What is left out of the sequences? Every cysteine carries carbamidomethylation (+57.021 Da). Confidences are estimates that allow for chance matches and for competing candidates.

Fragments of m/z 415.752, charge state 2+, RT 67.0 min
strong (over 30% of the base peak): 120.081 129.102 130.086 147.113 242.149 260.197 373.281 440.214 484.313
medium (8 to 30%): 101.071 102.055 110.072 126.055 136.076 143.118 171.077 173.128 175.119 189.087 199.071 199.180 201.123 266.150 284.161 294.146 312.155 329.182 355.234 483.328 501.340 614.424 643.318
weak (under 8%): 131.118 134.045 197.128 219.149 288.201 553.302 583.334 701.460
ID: ESLQLIK
Match confidence: fairly confident
Runners-up: nothing close
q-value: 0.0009
Residues the ladder does not order: none
Matched peaks:
- y1, 147.113
- y1-H2O, 129.102
- y1-NH3, 130.086
- y4-NH3, 484.313
- y2, 260.197
- y3, 373.281
- int LQ, 242.149
- b4-H2O, 440.214
- y4, 501.340
- int SLQ, 329.182
- a1, 102.055
- y5, 614.424
- b3-H2O, 312.155
- int LQL, 355.234
- immonium Q, 101.071
- b2-H2O, 199.071
- int SL-CO, 173.128
- y4-H2O, 483.328
- a2, 189.087
- int SL, 201.123
- y6, 701.460
- b5-H2O, 553.302

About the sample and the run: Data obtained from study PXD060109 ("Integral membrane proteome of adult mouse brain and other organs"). The sample was prepared from Mus musculus. The sample: genotype: wild type; material: forebrain; extract: integral membrane fraction (carbonate-extracted); time: adult. Protease for the digest: trypsin.